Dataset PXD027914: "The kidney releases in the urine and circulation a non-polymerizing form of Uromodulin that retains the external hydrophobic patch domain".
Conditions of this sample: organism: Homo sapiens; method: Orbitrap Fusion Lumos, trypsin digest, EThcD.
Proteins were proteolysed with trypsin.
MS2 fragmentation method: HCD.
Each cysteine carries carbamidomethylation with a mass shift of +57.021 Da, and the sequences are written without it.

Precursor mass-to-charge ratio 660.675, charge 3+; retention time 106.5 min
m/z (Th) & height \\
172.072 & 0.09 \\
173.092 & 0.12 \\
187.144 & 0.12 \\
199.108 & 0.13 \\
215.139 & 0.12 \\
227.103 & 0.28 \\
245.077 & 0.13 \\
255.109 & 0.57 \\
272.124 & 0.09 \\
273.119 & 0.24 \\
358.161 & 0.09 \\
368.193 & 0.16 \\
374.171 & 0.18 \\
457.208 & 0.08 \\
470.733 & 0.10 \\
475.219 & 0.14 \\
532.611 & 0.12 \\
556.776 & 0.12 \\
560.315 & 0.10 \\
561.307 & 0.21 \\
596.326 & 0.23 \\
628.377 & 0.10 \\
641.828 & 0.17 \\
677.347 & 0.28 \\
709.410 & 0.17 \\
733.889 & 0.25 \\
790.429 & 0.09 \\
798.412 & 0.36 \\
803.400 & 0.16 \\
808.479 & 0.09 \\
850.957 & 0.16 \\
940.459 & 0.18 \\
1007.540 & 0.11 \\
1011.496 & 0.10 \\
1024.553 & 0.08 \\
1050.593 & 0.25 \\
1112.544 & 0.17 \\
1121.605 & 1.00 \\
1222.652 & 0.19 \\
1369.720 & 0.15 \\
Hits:
1. GVDELLAAVTAHQDGASVAR | 0.99
Mods: none | Molecular formula: C83H138N26O30 | Calculated mass: 1979.0072 Da | Explained intensity: 25% | Observed mass: 1979.003 Da | Order not shown by the fragments: G1-D3, A8-V9, Q13-D14, G15-R20
Fragment ions:
* 272.124 = b(3)
* 358.161 = DEL internal
* 470.733 = y(9) 2+
* 556.776 = y(11) 2+
* 560.315 = y(6)
* 641.828 = y(13) 2+
* 677.347 = y(14) 2+
* 733.889 = y(15) 2+
* 790.429 = y(16) 2+
* 803.400 = y(8)
* 940.459 = y(9)
* 1011.496 = y(10)
* 1112.544 = y(11)
Apparently also in the isolation window: NGTLPEFTPSEVLGHINR [z=3] - b(2) 172.072, b(3) 273.119, y(5) 596.326, y(6) 709.410, y(7) 808.479, y(9) 1024.553, y(10) 1121.605, y(11) 1222.652, y(12) 1369.720